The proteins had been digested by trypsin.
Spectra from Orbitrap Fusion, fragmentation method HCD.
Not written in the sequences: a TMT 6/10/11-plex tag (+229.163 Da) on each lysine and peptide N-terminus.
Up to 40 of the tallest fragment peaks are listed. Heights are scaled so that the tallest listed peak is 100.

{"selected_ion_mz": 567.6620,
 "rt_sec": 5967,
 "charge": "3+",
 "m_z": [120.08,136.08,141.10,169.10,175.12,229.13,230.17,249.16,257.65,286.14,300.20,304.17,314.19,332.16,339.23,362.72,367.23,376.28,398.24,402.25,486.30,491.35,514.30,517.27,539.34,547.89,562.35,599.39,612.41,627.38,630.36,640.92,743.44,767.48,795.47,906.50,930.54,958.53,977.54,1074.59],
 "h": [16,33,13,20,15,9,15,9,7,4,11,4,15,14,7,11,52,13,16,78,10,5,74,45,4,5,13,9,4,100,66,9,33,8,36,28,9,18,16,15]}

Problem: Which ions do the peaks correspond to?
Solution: y1 +R = 175.12, y4 +GVA = 402.25, y5 +D = 517.27, y6 +L = 630.36, y7 +I = 743.44, y8 +Y = 906.50, y9 +A = 977.54, y10 +P = 1074.59, b1 +H = 367.23, b2 +F = 514.30, b2(2+) = 257.65, b3 +L = 627.38, b3(2+) = 314.19, b4(2+) +P = 362.72, b5 +A = 795.47, b5(2+) = 398.24, b6 +Y = 958.53, y2-NH3 = 229.13, a1 = 339.23, a2 = 486.30, a3 = 599.39, a5 = 767.48, a6 = 930.54, int PA-CO = 141.10, int PA = 169.10, int LDG = 286.14, int PAY = 332.16, imm F = 120.08, imm Y = 136.08, cleaved tag = 230.17

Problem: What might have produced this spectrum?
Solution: HFLPAYILDGVAR (prob. 99%)

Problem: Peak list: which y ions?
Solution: y1, y4, y5, y6, y7, y8, y9 and y10.